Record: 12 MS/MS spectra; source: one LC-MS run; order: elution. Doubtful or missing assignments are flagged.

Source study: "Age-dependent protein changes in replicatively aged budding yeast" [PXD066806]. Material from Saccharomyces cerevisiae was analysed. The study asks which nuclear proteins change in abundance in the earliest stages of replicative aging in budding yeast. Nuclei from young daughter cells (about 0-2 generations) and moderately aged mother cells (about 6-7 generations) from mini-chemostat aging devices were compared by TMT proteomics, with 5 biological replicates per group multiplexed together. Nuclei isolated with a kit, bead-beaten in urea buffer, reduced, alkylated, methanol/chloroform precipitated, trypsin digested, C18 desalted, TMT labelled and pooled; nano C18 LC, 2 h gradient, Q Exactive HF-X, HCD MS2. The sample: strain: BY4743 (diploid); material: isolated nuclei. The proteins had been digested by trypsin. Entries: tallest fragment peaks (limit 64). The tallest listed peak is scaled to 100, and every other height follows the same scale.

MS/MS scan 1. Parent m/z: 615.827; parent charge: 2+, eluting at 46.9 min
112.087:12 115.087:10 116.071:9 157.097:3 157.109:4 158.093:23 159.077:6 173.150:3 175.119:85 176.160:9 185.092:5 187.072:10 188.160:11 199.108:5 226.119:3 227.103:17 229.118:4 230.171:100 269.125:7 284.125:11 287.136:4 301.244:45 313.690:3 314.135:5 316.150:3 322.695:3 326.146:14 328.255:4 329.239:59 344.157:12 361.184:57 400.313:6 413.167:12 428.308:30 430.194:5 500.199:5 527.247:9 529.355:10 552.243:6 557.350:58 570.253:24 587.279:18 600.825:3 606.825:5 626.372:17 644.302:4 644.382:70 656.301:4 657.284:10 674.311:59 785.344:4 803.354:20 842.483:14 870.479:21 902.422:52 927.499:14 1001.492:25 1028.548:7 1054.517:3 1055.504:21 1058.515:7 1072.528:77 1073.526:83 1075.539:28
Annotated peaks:
* 175.119 = y1 +R
* 361.184 = y3 +GE
* 587.279 = y5 +PE
* 674.311 = y6 +S
* 803.354 = y7 +E
* 902.422 = y8 +V
* 329.239 = b1 +[TMT6plex]-V
* 428.308 = b2 +V
* 557.350 = b3 +E
* 644.382 = b4 +S
* 870.479 = b6 +PE
* 927.499 = b7 +G
* 157.109 = y1-H2O
* 158.093 = y1-NH3
* 287.136 = y2-NH3
* 344.157 = y3-NH3
* 570.253 = y5-NH3
* 656.301 = y6-H2O
* 657.284 = y6-NH3
* 785.344 = y7-H2O
* 626.372 = b4-H2O
* 301.244 = a1
* 400.313 = a2
* 529.355 = a3
* 842.483 = a6
* 606.825 = prec-H2O++
* 157.097 = internal SP-CO
* 159.077 = internal EG-CO
* 185.092 = internal SP
* 187.072 = internal EG
* 199.108 = internal PE-CO
* 227.103 = internal PE
* 229.118 = internal VE
* 284.125 = internal PEG
* 314.135 = internal ESP
* 316.150 = internal VES
* 413.167 = internal PEGE
* 112.087 = imm R-NH3
* 230.171 = cleaved tag
Likeliest peptide: [TMT6plex]-VVESPEGER [99%]

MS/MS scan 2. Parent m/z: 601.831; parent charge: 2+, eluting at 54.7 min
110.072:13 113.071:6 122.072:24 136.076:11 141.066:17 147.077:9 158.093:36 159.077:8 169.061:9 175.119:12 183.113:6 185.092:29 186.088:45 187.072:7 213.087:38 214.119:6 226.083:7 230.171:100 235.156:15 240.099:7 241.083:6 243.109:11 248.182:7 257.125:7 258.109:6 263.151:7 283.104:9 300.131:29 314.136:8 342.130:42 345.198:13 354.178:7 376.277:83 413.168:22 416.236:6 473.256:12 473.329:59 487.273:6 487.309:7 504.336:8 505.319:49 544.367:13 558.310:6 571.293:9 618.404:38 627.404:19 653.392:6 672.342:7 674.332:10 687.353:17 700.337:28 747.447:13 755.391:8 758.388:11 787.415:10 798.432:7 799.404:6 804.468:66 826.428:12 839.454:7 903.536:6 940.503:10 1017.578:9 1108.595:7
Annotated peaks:
* 376.277 = y1 +K[TMT6plex]
* 505.319 = y2 +E
* 618.404 = y3 +L
* 747.447 = y4 +E
* 804.468 = y5 +G
* 903.536 = y6 +V
* 1017.578 = y8 +GG
* 186.088 = b2 +NA
* 243.109 = b3 +G
* 300.131 = b4 +G
* 487.309 = y2-H2O
* 169.061 = b2-NH3
* 226.083 = b3-NH3
* 283.104 = b4-NH3
* 158.093 = a2
* 214.119 = internal GGV
* 230.171 = cleaved tag
Likeliest peptide: NAGGVGELEK[TMT6plex] [99%]

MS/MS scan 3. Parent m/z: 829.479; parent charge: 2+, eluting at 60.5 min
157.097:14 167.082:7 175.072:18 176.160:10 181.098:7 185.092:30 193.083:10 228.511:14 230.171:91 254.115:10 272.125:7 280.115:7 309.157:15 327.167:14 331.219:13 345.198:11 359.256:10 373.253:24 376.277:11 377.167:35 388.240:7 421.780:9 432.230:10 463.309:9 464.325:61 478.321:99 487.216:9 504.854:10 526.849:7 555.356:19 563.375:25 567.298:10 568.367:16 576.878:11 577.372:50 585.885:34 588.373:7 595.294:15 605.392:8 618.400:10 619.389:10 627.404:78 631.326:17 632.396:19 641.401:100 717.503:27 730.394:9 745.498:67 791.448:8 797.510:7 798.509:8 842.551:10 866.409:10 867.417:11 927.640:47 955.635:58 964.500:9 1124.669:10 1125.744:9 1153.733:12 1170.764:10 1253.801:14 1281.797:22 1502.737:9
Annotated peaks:
* 193.083 = y2 +SS
* 280.115 = y3 +S
* 377.167 = y4 +P
* 331.219 = b1 +[TMT6plex]-T
* 388.240 = b2 +G
* 745.498 = b3 +K[TMT6plex]
* 842.551 = b4 +P
* 955.635 = b5 +L
* 526.849 = b6++ +P
* 1153.733 = b7 +T
* 577.372 = b7++
* 1281.797 = b8 +Q
* 641.401 = b8++
* 175.072 = y2-H2O
* 487.216 = y5-H2O
* 568.367 = b7-H2O++
* 632.396 = b8-H2O++
* 717.503 = a3
* 927.640 = a5
* 1125.744 = a7
* 1253.801 = a8
* 254.115 = internal PSS-H2O
* 272.125 = internal PSS
* 309.157 = internal PTQ-H2O
* 327.167 = internal PTQ
* 230.171 = cleaved tag
Likeliest peptide: [TMT6plex]-TGK[TMT6plex]PLPTQPSSS [99%]

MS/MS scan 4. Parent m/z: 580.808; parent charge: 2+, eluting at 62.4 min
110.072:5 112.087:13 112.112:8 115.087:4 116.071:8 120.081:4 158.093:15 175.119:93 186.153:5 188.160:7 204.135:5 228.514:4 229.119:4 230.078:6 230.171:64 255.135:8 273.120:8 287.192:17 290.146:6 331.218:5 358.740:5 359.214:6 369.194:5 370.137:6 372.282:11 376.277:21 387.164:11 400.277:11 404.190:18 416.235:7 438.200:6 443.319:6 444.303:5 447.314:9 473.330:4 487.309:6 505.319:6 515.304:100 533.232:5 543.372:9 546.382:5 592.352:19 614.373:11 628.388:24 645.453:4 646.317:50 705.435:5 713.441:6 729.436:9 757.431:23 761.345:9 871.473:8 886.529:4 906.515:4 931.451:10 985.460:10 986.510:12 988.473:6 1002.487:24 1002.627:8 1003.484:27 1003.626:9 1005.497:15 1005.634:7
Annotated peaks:
* 175.119 = y1 +R
* 290.146 = y2 +D
* 404.190 = y3 +N
* 533.232 = y4 +E
* 646.317 = y5 +L
* 761.345 = y6 +D
* 287.192 = b1 +[TMT6plex]-G
* 400.277 = b2 +I
* 515.304 = b3 +D
* 628.388 = b4 +L
* 757.431 = b5 +E
* 871.473 = b6 +N
* 986.510 = b7 +D
* 158.093 = y1-NH3
* 273.120 = y2-NH3
* 387.164 = y3-NH3
* 372.282 = a2
* 487.309 = a3
* 729.436 = a5
* 229.119 = internal ID
* 230.078 = internal ND
* 112.087 = imm R-NH3
* 230.171 = cleaved tag
Likeliest peptide: [TMT6plex]-GIDLENDR [99%]

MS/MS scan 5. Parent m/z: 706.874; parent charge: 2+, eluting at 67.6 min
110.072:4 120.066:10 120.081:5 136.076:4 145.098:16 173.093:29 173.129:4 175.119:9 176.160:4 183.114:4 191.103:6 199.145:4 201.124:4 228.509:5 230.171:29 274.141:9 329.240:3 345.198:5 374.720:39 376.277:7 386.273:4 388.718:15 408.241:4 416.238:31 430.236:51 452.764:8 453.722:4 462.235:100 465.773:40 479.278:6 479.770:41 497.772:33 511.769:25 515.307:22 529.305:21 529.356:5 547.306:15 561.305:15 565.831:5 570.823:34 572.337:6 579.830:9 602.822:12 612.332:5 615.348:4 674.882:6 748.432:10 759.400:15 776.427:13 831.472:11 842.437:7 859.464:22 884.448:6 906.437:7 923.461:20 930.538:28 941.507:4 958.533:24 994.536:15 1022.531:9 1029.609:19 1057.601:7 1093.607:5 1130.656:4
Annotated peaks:
* 120.066 = y1 +T
* 191.103 = y2 +A
* 386.273 = b1 +[TMT6plex]-R
* 572.337 = b3 +GE
* 776.427 = b5 +GF
* 388.718 = b5++
* 923.461 = b6 +M[Oxidation]
* 462.235 = b6++
* 1022.531 = b7 +V
* 511.769 = b7++
* 561.305 = b8++ +V
* 173.093 = y2-H2O
* 274.141 = y3-H2O
* 612.332 = b4-NH3
* 759.400 = b5-NH3
* 859.464 = b6-CH4SO
* 906.437 = b6-NH3
* 453.722 = b6-NH3++
* 958.533 = b7-CH4SO
* 1057.601 = b8-CH4SO
* 602.822 = b9-H2O++
* 748.432 = a5
* 994.536 = a7
* 120.081 = imm F
* 230.171 = cleaved tag
Likeliest peptide: [TMT6plex]-RGEGFM[Oxidation]VVTAT [99%]

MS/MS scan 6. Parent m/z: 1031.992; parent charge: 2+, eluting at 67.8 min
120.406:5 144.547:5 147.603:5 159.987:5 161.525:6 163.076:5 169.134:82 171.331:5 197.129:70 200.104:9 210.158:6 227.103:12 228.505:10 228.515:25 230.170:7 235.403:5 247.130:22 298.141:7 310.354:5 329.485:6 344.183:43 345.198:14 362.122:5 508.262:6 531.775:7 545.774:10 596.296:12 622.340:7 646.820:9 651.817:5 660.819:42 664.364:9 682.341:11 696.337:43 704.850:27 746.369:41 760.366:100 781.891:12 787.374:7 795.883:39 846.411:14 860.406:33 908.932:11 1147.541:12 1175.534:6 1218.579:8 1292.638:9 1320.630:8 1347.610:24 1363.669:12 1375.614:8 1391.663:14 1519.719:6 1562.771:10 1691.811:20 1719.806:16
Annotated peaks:
* 247.130 = y2 +VE
* 344.183 = y3 +P
* 345.198 = b1 +[TMT6plex]-D
* 508.262 = b2 +Y
* 664.364 = b3 +R
* 596.296 = b8++
* 1320.630 = b9 +E
* 660.819 = b9++
* 1391.663 = b10 +A
* 696.337 = b10++
* 1519.719 = b11 +Q
* 760.366 = b11++
* 795.883 = b12++ +A
* 1719.806 = b13 +E
* 860.406 = b13++
* 908.932 = b14++ +P
* 651.817 = b9-H2O++
* 787.374 = b12-NH3++
* 1292.638 = a9
* 1363.669 = a10
* 1691.811 = a13
* 169.134 = internal PV-CO
* 197.129 = internal PV
* 200.104 = internal AQ
* 227.103 = internal EP
* 298.141 = internal PAE
* 230.170 = cleaved tag
Likeliest peptide: [TMT6plex]-DYRPAEETEAQAEPVE [99%]

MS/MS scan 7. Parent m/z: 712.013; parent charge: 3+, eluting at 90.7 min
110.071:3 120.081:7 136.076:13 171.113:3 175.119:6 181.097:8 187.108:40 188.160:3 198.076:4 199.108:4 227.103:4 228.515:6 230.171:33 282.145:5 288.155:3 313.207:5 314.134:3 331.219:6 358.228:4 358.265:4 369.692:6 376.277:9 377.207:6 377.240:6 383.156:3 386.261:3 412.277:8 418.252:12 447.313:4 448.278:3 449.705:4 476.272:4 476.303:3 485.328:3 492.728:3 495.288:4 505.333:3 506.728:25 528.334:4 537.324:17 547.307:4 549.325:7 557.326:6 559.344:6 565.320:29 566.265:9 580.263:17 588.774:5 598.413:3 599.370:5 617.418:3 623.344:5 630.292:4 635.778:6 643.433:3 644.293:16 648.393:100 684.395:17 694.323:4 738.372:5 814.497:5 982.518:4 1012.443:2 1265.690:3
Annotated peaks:
* 187.108 = y2 +PA
* 288.155 = y3 +T
* 358.228 = b1 +[TMT6plex]-Q
* 495.288 = b2 +H
* 623.344 = b3 +Q
* 738.372 = b4 +D
* 369.692 = b4++
* 449.705 = b5++ +C[Carbamidomethyl]
* 1012.443 = b6 +N
* 506.728 = b6++
* 580.263 = b7++ +F
* 644.293 = b8++ +Q
* 635.778 = b8-NH3++
* 110.071 = imm H
* 120.081 = imm F
* 136.076 = imm Y
* 230.171 = cleaved tag
Likeliest peptide: [TMT6plex]-QHQDC[Carbamidomethyl]NFQVVYPTTPA [99%]

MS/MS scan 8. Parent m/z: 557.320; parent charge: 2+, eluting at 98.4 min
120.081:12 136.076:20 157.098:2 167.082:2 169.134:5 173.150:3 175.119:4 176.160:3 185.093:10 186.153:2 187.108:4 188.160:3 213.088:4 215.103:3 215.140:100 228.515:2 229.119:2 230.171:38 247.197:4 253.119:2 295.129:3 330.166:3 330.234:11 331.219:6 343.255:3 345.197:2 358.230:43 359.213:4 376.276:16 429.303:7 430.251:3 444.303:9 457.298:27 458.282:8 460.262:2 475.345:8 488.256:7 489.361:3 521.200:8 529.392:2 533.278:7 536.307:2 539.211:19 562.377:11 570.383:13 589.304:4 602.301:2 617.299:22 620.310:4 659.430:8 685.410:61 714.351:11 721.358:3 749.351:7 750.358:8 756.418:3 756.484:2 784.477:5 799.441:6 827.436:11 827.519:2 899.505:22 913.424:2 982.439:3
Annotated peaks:
* 215.140 = y2 +PV
* 330.166 = y3 +D
* 756.418 = y7
* 358.230 = b1 +[TMT6plex]-Q
* 457.298 = b2 +V
* 570.383 = b3 +L
* 685.410 = b4 +D
* 784.477 = b5 +V
* 899.505 = b6 +D
* 330.234 = a1
* 429.303 = a2
* 756.484 = a5
* 185.093 = internal DP-CO
* 187.108 = internal DV-CO
* 213.088 = internal DP
* 215.103 = internal DV
* 229.119 = internal LD
* 230.171 = cleaved tag
Likeliest peptide: [TMT6plex]-QVLDVDPV [95%]

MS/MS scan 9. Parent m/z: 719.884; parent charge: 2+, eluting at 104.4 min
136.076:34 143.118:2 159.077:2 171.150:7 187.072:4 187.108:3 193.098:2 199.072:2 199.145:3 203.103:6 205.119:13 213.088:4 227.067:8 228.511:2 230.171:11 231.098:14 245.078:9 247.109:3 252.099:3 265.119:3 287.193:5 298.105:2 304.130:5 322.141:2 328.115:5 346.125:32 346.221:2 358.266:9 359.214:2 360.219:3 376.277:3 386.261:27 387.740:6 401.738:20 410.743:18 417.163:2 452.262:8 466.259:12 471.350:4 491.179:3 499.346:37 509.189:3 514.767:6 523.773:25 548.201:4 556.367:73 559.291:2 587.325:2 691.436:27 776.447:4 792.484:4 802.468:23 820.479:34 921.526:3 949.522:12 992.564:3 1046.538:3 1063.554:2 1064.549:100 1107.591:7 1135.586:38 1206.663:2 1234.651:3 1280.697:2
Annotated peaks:
* 205.119 = y2 +VS
* 287.193 = b1 +[TMT6plex]-G
* 386.261 = b2 +V
* 499.346 = b3 +L
* 556.367 = b4 +G
* 820.479 = b6 +YT
* 949.522 = b7 +E
* 1064.549 = b8 +D
* 1135.586 = b9 +A
* 1234.651 = b10 +V
* 187.108 = y2-H2O
* 802.468 = b6-H2O
* 1046.538 = b8-H2O
* 358.266 = a2
* 471.350 = a3
* 792.484 = a6
* 921.526 = a7
* 1107.591 = a9
* 1206.663 = a10
* 159.077 = internal DA-CO
* 171.150 = internal VV-CO
* 187.072 = internal DA
* 199.145 = internal VV
* 203.103 = internal TE-CO
* 213.088 = internal TE-H2O
* 227.067 = internal ED-H2O
* 231.098 = internal TE
* 245.078 = internal ED
* 247.109 = internal YT-H2O
* 265.119 = internal YT
* 304.130 = internal GYT-H2O
* 322.141 = internal GYT
* 328.115 = internal TED-H2O
* 346.125 = internal TED
* 417.163 = internal TEDA
* 509.189 = internal YTED
* 136.076 = imm Y
* 230.171 = cleaved tag
Likeliest peptide: [TMT6plex]-GVLGYTEDAVVS [99%]

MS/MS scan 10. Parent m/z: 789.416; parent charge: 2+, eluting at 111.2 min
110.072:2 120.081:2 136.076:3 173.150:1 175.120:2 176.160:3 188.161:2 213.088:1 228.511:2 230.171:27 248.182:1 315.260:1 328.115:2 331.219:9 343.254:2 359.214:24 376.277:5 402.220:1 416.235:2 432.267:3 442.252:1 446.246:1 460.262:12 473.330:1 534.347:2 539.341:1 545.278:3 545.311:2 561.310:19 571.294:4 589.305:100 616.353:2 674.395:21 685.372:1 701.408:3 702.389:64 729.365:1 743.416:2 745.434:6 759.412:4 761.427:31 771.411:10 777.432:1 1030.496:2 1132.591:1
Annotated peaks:
* 376.277 = y1 +K[TMT6plex]
* 539.341 = y2 +Y
* 1132.591 = y7
* 359.214 = b1 +[TMT6plex]-E
* 446.246 = b2 +S
* 729.365 = b5 +PGE
* 331.219 = a1
* 120.081 = imm F
* 136.076 = imm Y
* 230.171 = cleaved tag
Likeliest peptide: [TMT6plex]-ESPGEYFYK[TMT6plex] [75%] or none of these [25%]

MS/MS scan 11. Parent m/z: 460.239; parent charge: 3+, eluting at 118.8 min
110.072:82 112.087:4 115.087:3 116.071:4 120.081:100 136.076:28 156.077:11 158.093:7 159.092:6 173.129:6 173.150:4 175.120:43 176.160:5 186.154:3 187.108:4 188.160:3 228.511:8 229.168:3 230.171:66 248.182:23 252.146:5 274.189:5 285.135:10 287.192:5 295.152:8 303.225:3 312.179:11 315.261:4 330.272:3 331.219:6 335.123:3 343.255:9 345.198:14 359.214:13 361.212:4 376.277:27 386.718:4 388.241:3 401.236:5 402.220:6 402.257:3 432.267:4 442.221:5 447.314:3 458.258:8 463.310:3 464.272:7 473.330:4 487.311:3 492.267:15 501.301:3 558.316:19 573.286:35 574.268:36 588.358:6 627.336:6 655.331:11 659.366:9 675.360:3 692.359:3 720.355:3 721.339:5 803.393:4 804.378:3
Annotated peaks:
* 175.120 = y1 +R
* 312.179 = y2 +H
* 558.316 = y4 +VF
* 659.366 = y5 +T
* 287.192 = b1 +[TMT6plex]-G
* 401.236 = b2 +N
* 458.258 = b3 +G
* 573.286 = b4 +D
* 720.355 = b5 +F
* 158.093 = y1-NH3
* 295.152 = y2-NH3
* 442.221 = y3-NH3
* 803.393 = b6-H2O
* 804.378 = b6-NH3
* 692.359 = a5
* 285.135 = internal FH
* 110.072 = imm H
* 112.087 = imm R-NH3
* 120.081 = imm F
* 230.171 = cleaved tag
Likeliest peptide: [TMT6plex]-GNGDFTVFHR [99%]

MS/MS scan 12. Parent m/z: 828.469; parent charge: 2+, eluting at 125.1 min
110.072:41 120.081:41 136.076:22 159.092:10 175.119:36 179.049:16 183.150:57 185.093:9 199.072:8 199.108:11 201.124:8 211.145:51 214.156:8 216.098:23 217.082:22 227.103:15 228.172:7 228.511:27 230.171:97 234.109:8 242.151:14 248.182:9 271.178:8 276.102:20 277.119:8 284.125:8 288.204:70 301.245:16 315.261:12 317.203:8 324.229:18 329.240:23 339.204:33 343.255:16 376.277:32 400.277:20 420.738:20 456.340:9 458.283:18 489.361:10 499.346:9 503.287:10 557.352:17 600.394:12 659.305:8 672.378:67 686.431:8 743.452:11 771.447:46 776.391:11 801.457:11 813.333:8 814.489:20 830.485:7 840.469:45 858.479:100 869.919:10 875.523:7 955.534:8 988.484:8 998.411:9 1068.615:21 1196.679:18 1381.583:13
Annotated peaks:
* 234.109 = y2 +QS
* 343.255 = b1 +[TMT6plex]-L
* 458.283 = b2 +D
* 557.352 = b3 +V
* 672.378 = b4 +D
* 771.447 = b5 +V
* 858.479 = b6 +S
* 955.534 = b7 +P
* 1068.615 = b8 +L
* 1196.679 = b9 +Q
* 216.098 = y2-H2O
* 217.082 = y2-NH3
* 840.469 = b6-H2O
* 315.261 = a1
* 743.452 = a5
* 830.485 = a6
* 339.204 = internal PLQ
* 230.171 = cleaved tag
Likeliest peptide: [TMT6plex]-LDVDVSPLQIIQS [99%]